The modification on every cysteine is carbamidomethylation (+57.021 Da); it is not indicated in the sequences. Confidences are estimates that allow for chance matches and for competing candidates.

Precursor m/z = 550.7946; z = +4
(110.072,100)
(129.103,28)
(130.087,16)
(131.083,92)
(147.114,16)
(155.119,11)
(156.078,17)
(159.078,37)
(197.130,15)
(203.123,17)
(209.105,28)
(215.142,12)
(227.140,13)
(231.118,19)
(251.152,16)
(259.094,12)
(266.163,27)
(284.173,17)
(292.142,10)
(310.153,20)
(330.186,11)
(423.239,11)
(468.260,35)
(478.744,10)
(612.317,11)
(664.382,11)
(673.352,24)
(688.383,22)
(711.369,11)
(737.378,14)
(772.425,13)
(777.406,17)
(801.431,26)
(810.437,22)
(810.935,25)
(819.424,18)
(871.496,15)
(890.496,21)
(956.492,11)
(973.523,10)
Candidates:
1. SALTAHPVRDPVHMYQLHK - very likely
Modified residues: none
Backbone bonds with an ion: 7 of 18
Source protein: Chondroitin sulfate synthase 2 (CHPF, Q8IZ52)
Residues: 320-338
Measured neutral mass: 2199.149 Da
Residues the ladder does not order: S1-A2, L3-H6, P7-V12, Y15-L17
Ion assignments:
(110.072,100) [imm(H)]
(129.103,28) [y1-H2O]
(130.087,16) [y1-NH3]
(131.083,92) [a2]
(147.114,16) [y1]
(155.119,11) [?]
(156.078,17) [?]
(159.078,37) [b2]
(197.130,15) [int(PV)]
(203.123,17) [?]
(209.105,28) [int(AH)]
(215.142,12) [int(LT)]
(227.140,13) [?]
(231.118,19) [?]
(251.152,16) [int(LH)]
(259.094,12) [?]
(266.163,27) [y2-H2O]
(284.173,17) [y2]
(292.142,10) [int(TAH-H2O)]
(310.153,20) [int(TAH)]
(330.186,11) [?]
(423.239,11) [int(LTAH)]
(468.260,35) [int(PVRD)]
(478.744,10) [y7++]
(612.317,11) [?]
(664.382,11) [int(PVRDPV)]
(673.352,24) [?]
(688.383,22) [y5]
(711.369,11) [?]
(737.378,14) [?]
(772.425,13) [?]
(777.406,17) [?]
(801.431,26) [y13-H2O++]
(810.437,22) [y13++]
(810.935,25) [y13++ iso1]
(819.424,18) [y6]
(871.496,15) [?]
(890.496,21) [?]
(956.492,11) [y7]
(973.523,10) [?]

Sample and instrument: Sample: Homo sapiens. Peptides were generated by digestion with trypsin. Fragmentation was done with HCD.